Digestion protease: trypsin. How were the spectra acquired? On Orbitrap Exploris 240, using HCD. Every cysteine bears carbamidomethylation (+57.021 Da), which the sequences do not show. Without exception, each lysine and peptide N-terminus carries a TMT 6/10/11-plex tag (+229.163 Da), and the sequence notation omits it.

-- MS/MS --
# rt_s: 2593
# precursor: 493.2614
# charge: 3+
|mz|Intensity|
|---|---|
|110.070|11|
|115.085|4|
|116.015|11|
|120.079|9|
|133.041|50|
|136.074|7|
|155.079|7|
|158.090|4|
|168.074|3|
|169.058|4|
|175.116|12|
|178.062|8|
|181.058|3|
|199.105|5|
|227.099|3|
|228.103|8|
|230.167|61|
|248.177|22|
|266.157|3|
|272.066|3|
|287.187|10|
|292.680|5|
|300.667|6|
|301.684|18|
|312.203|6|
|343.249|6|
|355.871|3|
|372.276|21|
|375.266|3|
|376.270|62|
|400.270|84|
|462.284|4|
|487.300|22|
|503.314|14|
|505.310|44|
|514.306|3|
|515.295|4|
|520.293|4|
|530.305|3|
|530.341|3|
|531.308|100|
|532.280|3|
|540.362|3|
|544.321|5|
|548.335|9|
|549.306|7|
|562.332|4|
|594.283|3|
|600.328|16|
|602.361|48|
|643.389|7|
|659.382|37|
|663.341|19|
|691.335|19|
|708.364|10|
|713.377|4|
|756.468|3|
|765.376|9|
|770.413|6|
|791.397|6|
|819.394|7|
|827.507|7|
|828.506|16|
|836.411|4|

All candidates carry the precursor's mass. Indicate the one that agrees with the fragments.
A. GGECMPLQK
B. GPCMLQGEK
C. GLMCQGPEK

C: GLMCQGPEK.

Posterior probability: 0.99
Fragment ions: [(531.308, "b3"), (400.270, "b2"), (376.270, "y1"), (230.167, "tag ion"), (133.041, "immonium C(cam)"), (602.361, "y3"), (505.310, "y2"), (659.382, "y4"), (487.300, "y2-H2O"), (372.276, "a2"), (691.335, "b4"), (663.341, "a4"), (301.684, "y3++"), (503.314, "a3"), (287.187, "b1"), (819.394, "b5"), (155.079, "int GP"), (770.413, "y5-NH3"), (791.397, "a5"), (292.680, "y3-H2O++"), (199.105, "int PE-CO"), (227.099, "int PE")]